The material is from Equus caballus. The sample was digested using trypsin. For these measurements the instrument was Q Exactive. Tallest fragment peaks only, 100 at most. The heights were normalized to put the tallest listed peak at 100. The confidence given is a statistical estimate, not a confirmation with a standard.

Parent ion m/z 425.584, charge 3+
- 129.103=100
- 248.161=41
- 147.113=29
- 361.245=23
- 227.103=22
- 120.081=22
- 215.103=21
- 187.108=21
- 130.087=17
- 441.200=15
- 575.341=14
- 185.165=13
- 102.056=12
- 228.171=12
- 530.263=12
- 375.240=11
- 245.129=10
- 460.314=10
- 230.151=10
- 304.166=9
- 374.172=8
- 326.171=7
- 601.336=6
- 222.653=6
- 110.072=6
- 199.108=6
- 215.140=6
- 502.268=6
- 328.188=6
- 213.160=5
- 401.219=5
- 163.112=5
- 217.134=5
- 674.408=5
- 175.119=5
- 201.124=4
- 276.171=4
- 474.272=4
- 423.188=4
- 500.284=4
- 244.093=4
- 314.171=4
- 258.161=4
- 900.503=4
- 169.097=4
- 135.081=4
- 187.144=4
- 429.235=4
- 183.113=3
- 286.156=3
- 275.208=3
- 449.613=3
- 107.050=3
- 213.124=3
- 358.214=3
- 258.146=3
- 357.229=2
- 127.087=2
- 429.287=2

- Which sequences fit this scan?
  VKFPEVDVLTK (prob. 99%)

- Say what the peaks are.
  129.103 = y1-H2O, 248.161 = y2, 147.113 = y1, 361.245 = y3, 120.081 = imm F, 130.087 = y1-NH3, 441.200 = int. PEVD, 575.341 = y5, 102.056 = imm E, 228.171 = b2, 375.240 = b3, 460.314 = y4, 230.151 = y2-H2O, 374.172 = int. FPE, 326.171 = int. PEV, 601.336 = b5, 502.268 = int. KFPE, 328.188 = int. DVL, 674.408 = y6, 314.171 = int. VDV, 900.503 = y8, 429.235 = int. DVLT, 358.214 = b3-NH3, 357.229 = b3-H2O

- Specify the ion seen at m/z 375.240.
  The annotation at m/z 375.240 is b3, which stands for the first 3 residues (VKF), charge 1+.

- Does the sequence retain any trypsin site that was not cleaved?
  Cleavage did not occur after K2; the total is 1.

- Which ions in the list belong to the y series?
  y1, y2, y3, y4, y5, y6 and y8.